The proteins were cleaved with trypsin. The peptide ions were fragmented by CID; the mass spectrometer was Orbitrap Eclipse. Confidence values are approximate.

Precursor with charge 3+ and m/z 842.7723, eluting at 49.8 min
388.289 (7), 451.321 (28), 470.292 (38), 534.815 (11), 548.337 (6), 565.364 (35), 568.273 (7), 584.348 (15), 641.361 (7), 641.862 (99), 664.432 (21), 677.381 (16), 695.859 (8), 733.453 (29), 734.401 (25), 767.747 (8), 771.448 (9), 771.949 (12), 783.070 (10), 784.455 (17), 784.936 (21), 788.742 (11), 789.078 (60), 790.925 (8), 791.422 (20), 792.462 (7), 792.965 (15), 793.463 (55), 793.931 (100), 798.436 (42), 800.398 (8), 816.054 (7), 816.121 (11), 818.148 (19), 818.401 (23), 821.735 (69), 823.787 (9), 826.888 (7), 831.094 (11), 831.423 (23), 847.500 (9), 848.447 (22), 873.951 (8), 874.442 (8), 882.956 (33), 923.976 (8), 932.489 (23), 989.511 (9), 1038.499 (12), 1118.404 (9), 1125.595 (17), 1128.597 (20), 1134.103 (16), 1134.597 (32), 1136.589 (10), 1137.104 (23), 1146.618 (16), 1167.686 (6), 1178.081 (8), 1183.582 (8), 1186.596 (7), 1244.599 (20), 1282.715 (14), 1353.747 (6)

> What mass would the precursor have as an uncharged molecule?
The expression (m/z − 1.00728) × 3 evaluates to 2525.295 Da.

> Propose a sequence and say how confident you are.
[TMTpro]-SK[TMTpro]DEVDANNNS[Phospho]VNK[TMTpro]
ID confidence: confident

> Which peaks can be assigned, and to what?
- 641.862: b6^2
- 470.292: b3^2
- 565.364: y2
- 882.956: b11-H3PO4^2
- 733.453: y4-H3PO4
- 451.321: y1
- 734.401: b8^2
- 831.423: y4
- 932.489: b12-H3PO4^2
- 848.447: b10^2
- 664.432: y3
- 791.422: b9^2
- 1244.599: y8
- 1146.618: y8-H3PO4
- 677.381: b7^2
- 584.348: b5^2
- 1282.715: b6
- 1038.499: b13^2
- 534.815: b4^2
- 989.511: b13-H3PO4^2
- 847.500: y5-H3PO4
- 1353.747: b7
- 548.337: y2-NH3
- 1167.686: b5